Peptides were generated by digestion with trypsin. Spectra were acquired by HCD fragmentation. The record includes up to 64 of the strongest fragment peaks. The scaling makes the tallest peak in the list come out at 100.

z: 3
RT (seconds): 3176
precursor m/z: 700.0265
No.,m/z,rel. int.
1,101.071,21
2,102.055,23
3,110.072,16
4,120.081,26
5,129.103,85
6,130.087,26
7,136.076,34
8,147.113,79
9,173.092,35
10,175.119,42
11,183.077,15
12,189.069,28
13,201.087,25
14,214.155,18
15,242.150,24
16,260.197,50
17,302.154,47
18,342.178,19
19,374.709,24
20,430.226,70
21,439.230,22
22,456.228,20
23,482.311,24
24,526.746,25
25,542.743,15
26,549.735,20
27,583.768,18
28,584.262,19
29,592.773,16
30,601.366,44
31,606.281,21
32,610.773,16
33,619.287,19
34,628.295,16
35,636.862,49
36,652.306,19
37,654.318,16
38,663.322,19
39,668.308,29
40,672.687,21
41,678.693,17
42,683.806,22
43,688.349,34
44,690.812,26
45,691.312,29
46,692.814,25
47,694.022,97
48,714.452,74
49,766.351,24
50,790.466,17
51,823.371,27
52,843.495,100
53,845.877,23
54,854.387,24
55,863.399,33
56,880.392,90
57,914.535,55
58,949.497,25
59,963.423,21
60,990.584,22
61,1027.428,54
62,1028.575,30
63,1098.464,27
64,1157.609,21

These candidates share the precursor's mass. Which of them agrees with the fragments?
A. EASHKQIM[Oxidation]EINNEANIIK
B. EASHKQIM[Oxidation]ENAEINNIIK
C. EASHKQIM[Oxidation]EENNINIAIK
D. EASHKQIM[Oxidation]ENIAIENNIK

B
Matches among the b and y ions: 7 for A, 14 for B, 6 for C and 8 for D.

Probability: 0.99
Marked peaks:
843.495  y7+
694.022  precursor-H2O+++
129.103  y1-H2O+
147.113  y1+
714.452  y6+
914.535  y8+
260.197  y2+
601.366  y5+
173.092  a2+
863.399  b15++
1028.575  y9+
130.087  y1-NH3+
949.497  y16++
201.087  b2+
526.746  b9-H2O++
692.814  b12++
242.150  QI internal
854.387  b15-H2O++
102.055  a1+
683.806  b12-H2O++
101.071  imm Q
1157.609  y10+
663.322  b6-H2O+
342.178  INN internal
584.262  b10-NH3++
619.287  b11-H2O++
214.155  QI-CO internal
583.768  b10-H2O++
678.693  precursor-CH4SO+++
110.072  imm H
592.773  b10++
628.295  b11++
183.077  b2-H2O+